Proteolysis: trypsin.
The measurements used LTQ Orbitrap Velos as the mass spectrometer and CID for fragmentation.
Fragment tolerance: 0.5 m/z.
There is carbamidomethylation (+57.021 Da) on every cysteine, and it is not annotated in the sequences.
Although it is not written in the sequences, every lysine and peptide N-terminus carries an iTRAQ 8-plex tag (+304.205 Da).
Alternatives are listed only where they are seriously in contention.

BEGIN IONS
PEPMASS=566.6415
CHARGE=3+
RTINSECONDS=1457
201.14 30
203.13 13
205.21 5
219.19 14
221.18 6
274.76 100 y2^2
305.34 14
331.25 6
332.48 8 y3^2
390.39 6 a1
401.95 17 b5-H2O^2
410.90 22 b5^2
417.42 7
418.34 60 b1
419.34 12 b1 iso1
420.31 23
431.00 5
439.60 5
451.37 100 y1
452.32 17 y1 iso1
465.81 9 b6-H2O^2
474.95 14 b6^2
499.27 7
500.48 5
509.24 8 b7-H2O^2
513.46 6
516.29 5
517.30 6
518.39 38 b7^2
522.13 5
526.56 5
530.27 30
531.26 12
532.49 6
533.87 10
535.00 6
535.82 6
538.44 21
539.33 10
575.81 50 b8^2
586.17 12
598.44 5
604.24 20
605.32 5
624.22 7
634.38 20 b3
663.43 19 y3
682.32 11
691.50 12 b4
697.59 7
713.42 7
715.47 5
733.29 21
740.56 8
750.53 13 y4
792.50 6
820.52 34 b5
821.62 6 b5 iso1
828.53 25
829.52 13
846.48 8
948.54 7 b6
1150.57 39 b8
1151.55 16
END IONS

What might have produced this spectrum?
LESGEQSDPK
How sure: near certain, 99%

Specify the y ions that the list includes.
y1, y2, y3 and y4.

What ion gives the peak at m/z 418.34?
m/z 418.34 is labelled b1, which refers to the first residue (L), charge 1+.

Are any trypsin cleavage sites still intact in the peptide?
Zero.